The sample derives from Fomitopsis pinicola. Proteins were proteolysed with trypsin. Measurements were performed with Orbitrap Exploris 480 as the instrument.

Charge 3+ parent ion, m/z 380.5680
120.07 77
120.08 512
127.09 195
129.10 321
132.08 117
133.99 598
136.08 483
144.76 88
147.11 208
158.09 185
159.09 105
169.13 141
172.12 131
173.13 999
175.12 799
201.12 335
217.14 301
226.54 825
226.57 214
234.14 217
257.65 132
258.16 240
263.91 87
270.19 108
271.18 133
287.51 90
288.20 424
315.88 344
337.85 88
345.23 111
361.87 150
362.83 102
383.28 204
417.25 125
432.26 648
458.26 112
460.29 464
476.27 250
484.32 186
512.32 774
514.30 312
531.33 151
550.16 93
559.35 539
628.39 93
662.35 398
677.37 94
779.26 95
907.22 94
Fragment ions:
127.09: b2-NH3(2+)
158.09: y1-NH3
175.12: y1
257.65: y5-NH3(2+)
270.19: b2
271.18: y2-NH3
288.20: y2
345.23: y3
383.28: b3
432.26: y4
512.32: b4
514.30: y5-NH3
531.33: y5
628.39: y6
Assignment: RLLEPVSGIR 99%
Molecular formula: C50H90N16O14
Calculated mass: 1138.6822 Da
Cleavages seen: 8 of 9
Protein match: Fe2OG dioxygenase domain-containing protein (FOMPIDRAFT_1111223, S8FWI8)
Precursor neutral mass: 1138.682 Da
Residues whose order the peaks leave open: R1-L2